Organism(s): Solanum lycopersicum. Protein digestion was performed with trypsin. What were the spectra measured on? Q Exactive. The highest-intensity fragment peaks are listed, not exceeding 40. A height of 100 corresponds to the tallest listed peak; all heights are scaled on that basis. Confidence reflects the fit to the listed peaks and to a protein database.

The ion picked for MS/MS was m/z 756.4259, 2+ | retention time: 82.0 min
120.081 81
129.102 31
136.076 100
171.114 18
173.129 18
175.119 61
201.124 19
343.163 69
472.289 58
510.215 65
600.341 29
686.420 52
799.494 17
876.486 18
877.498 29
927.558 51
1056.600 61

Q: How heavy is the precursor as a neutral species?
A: Subtract 1.00728 from the m/z and multiply the result by 2: 1510.837 Da.

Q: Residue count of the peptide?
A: 13 residues in total.

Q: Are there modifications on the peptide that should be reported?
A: No, nothing to report.

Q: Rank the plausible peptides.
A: LNDLEQITIPSLR - very high

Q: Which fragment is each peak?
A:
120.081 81 ?
129.102 31 ?
136.076 100 ?
171.114 18 ?
173.129 18 SL-CO internal
175.119 61 y1
201.124 19 SL internal
343.163 69 b3
472.289 58 y4
510.215 65 ?
600.341 29 ?
686.420 52 y6
799.494 17 y7
876.486 18 ?
877.498 29 ?
927.558 51 y8
1056.600 61 y9

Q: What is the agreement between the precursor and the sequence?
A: Since the calculated m/z is 756.4250, the error works out to +1.1 ppm.